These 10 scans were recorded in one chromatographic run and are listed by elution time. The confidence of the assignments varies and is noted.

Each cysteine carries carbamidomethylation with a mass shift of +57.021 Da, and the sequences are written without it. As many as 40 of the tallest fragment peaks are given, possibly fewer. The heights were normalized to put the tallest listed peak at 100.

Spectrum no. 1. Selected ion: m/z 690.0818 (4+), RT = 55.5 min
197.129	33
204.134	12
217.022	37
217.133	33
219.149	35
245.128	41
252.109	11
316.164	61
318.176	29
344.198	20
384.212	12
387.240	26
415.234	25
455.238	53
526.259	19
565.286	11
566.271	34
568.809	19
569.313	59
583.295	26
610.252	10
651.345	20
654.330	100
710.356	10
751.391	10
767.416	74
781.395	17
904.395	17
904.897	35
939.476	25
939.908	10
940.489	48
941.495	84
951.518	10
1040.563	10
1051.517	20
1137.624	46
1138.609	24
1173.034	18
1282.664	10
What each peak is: {"y2": 204.134, "y3": 318.176, "y4": 455.238, "y5": 583.295, "y6": 654.330, "y7": 767.416, "y7++": 384.212, "b3": 316.164, "b4": 415.234, "y5-NH3": 566.271, "a4": 387.240, "internal PFV": 344.198}
ID: APFVGTGM[+15.9949]EYQAAHDSGAAIIAQHNGK (0.90)
Modifications: oxidation on M8; Chemical formula: C119H181N35O39S; Precursor mass error: +0.2 ppm; Intensity explained: 40%; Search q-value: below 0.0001

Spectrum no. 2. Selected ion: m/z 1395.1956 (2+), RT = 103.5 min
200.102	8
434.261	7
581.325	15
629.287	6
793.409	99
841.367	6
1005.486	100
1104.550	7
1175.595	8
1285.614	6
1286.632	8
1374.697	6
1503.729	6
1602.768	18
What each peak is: {"y4": 434.261, "y5": 581.325, "y7": 793.409, "y9": 1005.486, "y10": 1104.550, "y11": 1175.595, "y13": 1374.697, "y14": 1503.729, "y12-NH3": 1286.632, "internal AQ": 200.102}
ID: ALAQAGFDSVQVVEAQAVPDPDFSTVK (0.90)
Modifications: none; Chemical formula: C124H193N31O42; Precursor mass error: -5.5 ppm; Intensity explained: 88%; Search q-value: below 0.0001

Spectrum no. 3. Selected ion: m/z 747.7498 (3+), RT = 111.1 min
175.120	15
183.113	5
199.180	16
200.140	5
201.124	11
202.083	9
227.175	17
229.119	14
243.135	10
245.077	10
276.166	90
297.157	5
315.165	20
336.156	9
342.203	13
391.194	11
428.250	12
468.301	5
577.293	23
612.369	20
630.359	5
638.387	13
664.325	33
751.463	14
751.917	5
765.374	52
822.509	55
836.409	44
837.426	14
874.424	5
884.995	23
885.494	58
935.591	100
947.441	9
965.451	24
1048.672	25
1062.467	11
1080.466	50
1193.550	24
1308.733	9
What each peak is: {"y1": 175.120, "y2": 276.166, "y3": 391.194, "y5": 577.293, "y6": 664.325, "y7": 765.374, "y8": 836.409, "y9": 965.451, "y10": 1080.466, "y11": 1193.550, "b6": 612.369, "b8": 822.509, "b9": 935.591, "b9++": 468.301, "b10": 1048.672, "y9-H2O": 947.441, "y10-H2O": 1062.467, "internal LL-CO": 199.180, "internal LD-CO": 201.124, "internal LL": 227.175, "internal LD": 229.119, "internal DE": 245.077, "internal KDA": 315.165, "internal ILD": 342.203, "internal LKDA": 428.250}
ID: ALLKDAPLLILDEATSSVDTR (0.99)
Modifications: none; Chemical formula: C98H169N25O34; Precursor mass error: +0.5 ppm; Intensity explained: 79%; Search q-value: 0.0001

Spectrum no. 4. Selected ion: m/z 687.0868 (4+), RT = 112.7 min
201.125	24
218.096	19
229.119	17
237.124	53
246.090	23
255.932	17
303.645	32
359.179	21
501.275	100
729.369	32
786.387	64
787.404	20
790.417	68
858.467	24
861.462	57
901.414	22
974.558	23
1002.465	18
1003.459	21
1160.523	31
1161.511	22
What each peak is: {"y4": 501.275, "y6": 729.369, "y7": 786.387, "y8": 901.414, "y9": 1002.465, "y11": 1160.523, "b2": 246.090, "b3": 359.179, "b12": 1161.511, "a2": 218.096}
ID: NMITGAAQMDGAILVVASTDGPMPQTR (0.90)
Modifications: none; Chemical formula: C114H193N33O39S3; Precursor mass error: -4.2 ppm; Intensity explained: 50%; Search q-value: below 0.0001

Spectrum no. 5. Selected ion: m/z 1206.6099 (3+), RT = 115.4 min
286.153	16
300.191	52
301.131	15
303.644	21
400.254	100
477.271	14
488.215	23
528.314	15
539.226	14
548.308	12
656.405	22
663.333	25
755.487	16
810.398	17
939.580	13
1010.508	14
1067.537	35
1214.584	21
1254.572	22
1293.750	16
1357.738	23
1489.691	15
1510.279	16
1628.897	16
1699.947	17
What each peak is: {"y4": 400.254, "y5": 528.314, "y6": 656.405, "y7": 755.487, "y9": 939.580, "y13": 1357.738, "y16": 1628.897, "y17": 1699.947, "b3": 300.191, "y13-CH4SO": 1293.750, "internal VW": 286.153, "internal FENP": 488.215}
ID: TVVWNGPMGVFENPDFQAGTIGVM[+15.9949]DAIVKQPGVK (0.90)
Modifications: oxidation on M24; Chemical formula: C163H253N41O48S2; Precursor mass error: +0.6 ppm; Intensity explained: 58%; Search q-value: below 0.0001

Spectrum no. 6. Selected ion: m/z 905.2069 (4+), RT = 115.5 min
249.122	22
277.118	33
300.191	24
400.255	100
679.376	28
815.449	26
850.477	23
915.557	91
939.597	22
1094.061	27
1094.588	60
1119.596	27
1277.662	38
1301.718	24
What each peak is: {"y4": 400.255, "y9": 939.597, "y13++": 679.376, "y17++": 850.477, "b3": 300.191, "internal FE-CO": 249.122, "internal FE": 277.118}
ID: TVVWNGPMGVFENPDFQAGTIGVM[+15.9949]DAIVKQPGVK (0.60)

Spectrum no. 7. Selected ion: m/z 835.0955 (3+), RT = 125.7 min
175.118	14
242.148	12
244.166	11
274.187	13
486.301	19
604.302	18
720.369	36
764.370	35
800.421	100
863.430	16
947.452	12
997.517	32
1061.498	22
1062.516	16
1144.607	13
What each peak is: {"y1": 175.118, "y5": 604.302, "y7": 800.421, "y8": 947.452, "y9": 1061.498, "b11": 1144.607, "internal LQ": 242.148}
ID: LGM[+15.9949]FDAIGPILQGLNM[+15.9949]PVNDLSR (0.90)
Modifications: oxidation on M3 and oxidation on M16; Chemical formula: C109H179N29O34S2; Precursor mass error: +1.4 ppm; Intensity explained: 52%; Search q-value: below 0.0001

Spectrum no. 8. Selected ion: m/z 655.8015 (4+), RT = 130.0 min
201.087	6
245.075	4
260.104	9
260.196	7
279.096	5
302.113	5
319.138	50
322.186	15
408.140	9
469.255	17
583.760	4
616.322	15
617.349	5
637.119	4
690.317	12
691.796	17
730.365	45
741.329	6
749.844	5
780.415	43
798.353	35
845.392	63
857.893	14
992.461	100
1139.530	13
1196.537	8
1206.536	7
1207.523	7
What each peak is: nothing assigned
ID: unidentified

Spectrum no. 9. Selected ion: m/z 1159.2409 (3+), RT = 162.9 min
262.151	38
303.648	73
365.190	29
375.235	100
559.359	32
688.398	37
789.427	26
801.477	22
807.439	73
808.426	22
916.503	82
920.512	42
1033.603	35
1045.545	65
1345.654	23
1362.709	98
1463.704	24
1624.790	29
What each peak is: {"y2": 262.151, "y3": 375.235, "y5": 559.359, "y6": 688.398, "y7": 801.477, "y8": 916.503, "y9": 1045.545, "y12": 1362.709, "y28++": 1624.790, "b3": 365.190, "b7": 807.439, "b8": 920.512, "b9": 1033.603, "b7-H2O": 789.427}
ID: LNHVETLILDEADEM[+15.9949]LNM[+15.9949]GFLEDIEAIISR (0.90)
Modifications: oxidation on M15 and oxidation on M18; Chemical formula: C150H243N37O53S2; Precursor mass error: +3.2 ppm; Intensity explained: 83%; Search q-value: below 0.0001

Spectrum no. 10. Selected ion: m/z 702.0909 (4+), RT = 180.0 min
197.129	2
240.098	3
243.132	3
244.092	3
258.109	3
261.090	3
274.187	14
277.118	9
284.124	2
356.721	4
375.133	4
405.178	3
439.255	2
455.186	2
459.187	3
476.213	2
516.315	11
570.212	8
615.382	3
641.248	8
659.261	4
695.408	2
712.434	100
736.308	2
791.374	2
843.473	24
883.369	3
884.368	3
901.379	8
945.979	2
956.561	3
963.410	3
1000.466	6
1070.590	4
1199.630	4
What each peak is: {"y2": 274.187, "y4": 516.315, "y5": 615.382, "y6": 712.434, "y6++": 356.721, "y7": 843.473, "y8": 956.561, "y9": 1070.590, "y10": 1199.630, "b7": 659.261, "b9": 901.379, "b10": 1000.466, "y6-NH3": 695.408, "b3-H2O": 284.124, "b5-H2O": 455.186, "b6-H2O": 570.212, "b7-H2O": 641.248, "b9-H2O": 883.369, "b9-NH3": 884.368, "internal PV": 197.129, "internal EQ-H2O": 240.098, "internal LE": 243.132, "internal EN": 244.092, "internal EQ": 258.109, "internal ME": 261.090, "internal FE": 277.118, "internal MEN": 375.133, "internal FEQ": 405.178, "internal PVLE": 439.255, "internal FEQA": 476.213}
ID: EATGNDALEVFEQAMENIMPVLEVR (0.90)
Modifications: none; Chemical formula: C120H193N31O42S2; Precursor mass error: -0.6 ppm; Intensity explained: 95%; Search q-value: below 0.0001

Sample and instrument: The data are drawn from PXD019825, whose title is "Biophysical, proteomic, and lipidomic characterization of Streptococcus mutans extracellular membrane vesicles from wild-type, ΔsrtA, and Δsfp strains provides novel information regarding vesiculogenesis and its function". This one is from Streptococcus mutans serotype C. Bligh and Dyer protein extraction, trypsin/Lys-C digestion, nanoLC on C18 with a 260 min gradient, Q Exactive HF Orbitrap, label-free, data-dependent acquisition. Experimental condition: material: cytoplasmic membrane; medium: Terleckyj defined medium; genotype: sfp deletion. Enzyme used for proteolysis: trypsin. Instrument for these spectra: Q Exactive HF.